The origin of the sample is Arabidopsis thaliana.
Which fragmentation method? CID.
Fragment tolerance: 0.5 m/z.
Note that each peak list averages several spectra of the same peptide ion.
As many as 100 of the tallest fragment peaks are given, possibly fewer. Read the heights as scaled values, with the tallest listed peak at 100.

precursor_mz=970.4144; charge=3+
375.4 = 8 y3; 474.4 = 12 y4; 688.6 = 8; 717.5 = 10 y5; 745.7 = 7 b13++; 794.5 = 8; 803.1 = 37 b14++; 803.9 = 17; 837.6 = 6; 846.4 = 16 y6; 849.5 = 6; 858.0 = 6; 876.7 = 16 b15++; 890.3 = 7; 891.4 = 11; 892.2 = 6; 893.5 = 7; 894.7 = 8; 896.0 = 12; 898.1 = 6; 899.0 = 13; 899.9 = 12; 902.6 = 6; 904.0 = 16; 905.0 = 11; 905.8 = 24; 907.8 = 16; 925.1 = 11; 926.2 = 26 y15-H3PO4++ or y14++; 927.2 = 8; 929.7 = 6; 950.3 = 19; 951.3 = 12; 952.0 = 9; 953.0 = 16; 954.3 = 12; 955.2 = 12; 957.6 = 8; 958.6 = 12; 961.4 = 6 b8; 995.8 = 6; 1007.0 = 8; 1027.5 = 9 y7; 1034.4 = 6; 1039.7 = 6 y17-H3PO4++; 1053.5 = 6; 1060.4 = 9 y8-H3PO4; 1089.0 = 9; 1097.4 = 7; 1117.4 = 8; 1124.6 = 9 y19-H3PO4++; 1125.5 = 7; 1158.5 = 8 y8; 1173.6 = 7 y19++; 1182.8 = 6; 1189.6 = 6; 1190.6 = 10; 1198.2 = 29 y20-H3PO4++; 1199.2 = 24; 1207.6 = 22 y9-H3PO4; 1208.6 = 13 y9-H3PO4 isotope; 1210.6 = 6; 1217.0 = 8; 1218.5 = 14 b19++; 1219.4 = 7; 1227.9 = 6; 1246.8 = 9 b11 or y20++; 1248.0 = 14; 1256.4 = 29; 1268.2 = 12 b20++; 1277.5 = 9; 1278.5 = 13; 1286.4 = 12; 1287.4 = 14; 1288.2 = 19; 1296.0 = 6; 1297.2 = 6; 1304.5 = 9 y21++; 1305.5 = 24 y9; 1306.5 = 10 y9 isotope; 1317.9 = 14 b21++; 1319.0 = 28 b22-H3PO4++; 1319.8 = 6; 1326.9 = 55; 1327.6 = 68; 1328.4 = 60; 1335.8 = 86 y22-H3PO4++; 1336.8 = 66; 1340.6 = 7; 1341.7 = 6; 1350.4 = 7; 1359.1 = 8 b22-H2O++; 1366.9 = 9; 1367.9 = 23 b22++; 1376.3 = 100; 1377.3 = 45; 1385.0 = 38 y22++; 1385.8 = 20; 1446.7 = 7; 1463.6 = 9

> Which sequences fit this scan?
(me2)-IC(cam)DFGLARPTSENDFMT(ph)EY(ph)VVTR (probable)

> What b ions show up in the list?
b8, b13, b14, b15, b19, b20, b21 and b22.

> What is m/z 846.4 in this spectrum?
m/z 846.4 = y6; the last 6 residues (EYVVTR), charge 1+.

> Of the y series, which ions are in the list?
y3, y4, y5, y6, y7, y8, y9, y19, y21 and y22.